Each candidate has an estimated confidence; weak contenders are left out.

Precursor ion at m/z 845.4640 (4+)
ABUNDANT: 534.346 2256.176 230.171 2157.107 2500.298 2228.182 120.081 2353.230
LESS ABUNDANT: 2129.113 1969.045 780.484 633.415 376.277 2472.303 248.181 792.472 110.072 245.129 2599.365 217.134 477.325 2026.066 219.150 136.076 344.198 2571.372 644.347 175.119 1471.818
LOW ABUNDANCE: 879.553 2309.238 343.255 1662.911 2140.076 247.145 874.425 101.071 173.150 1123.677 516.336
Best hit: [TMT6plex]-IEGDNENK[TMT6plex]LPREDGMVPFVFVGTK[TMT6plex]
Reliability: almost certain
Modifications: a TMT 6/10/11-plex tag on the N-terminus, a TMT 6/10/11-plex tag on K8 and a TMT 6/10/11-plex tag on K24
Elemental formula: C143[13C]12H247N34[15N]3O44S
Theoretical neutral mass: 3377.8262 Da
Intensity explained: 87%
Bonds covered: 14 of 23
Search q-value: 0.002
Protein: RNA-binding protein FXR1 (FXR1, P51114)
Location: 318-341
Neutral mass: 3377.827 Da
Order taken from the database: E2-D4, N5-L9, P10-D13
What each peak is:
120.081	imm. F
217.134	PF-CO internal
219.150	FV-CO internal
230.171	tag ion
245.129	PF internal
247.145	FV internal
343.255	b1
344.198	VPF internal
376.277	y1
477.325	y2
516.336	y3-H2O
534.346	y3
633.415	y4
644.347	b4
780.484	y5
879.553	y6
1123.677	y8
1471.818	b9
1969.045	b13
2026.066	b14
2129.113	a15
2140.076	b15-NH3
2157.107	b15
2228.182	a16
2256.176	b16
2353.230	b17
2472.303	a18
2500.298	b18
2571.372	a19
2599.365	b19

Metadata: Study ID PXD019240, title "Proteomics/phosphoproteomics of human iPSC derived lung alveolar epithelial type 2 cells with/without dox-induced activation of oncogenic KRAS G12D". Species sampled: Homo sapiens. Experimental condition: strain: iPSC line with NKX2-1 GFP and SFTPC tdTomato reporters; material: iPSC-derived alveolar epithelial type 2 cells; genotype: doxycycline-inducible KRAS G12D in AAVS1; extract: whole proteome; tmt mix: doxycycline vs vehicle. The digesting enzyme was trypsin. Measurements were performed with Q Exactive HF-X as the instrument. These are deconvoluted peaks, so an ion of higher charge, the precursor included, can appear at its 1+ m/z.